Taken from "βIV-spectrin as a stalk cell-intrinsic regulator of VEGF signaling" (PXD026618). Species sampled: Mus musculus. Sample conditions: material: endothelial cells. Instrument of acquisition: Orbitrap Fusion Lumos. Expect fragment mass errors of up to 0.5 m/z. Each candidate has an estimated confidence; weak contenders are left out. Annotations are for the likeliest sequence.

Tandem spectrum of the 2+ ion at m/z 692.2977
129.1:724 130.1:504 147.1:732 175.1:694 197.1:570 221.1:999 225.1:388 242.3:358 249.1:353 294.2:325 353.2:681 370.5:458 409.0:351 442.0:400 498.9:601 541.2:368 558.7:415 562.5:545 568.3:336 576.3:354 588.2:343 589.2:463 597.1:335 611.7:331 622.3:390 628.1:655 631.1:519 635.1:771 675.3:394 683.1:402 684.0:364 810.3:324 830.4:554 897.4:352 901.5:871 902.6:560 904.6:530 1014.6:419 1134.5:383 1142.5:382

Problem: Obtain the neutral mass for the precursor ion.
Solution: Taking the proton mass 1.00728 off the m/z and then multiplying by 2 gives 1382.581 Da.

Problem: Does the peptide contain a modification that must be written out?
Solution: Yes, it has oxidation on M12.

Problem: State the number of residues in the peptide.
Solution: Number of residues: 13.

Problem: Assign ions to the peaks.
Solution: y1 (147.1) | y2 (294.2) | y3 (409.0) | y5 (622.3) | y7 (810.3) | y8 (897.4) | b7 (631.1) | y1-H2O (129.1) | parent-H2O²⁺ (683.1)

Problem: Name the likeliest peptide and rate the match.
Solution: VSNDASGMVNDM(ox)K
Estimated confidence: 95%

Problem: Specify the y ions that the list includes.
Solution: y1, y2, y3, y5, y7 and y8.

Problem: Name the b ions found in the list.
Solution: b7.

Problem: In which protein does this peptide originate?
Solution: Nuclear pore complex protein Nup214 (Nup214, Q80U93), residues 144 to 156.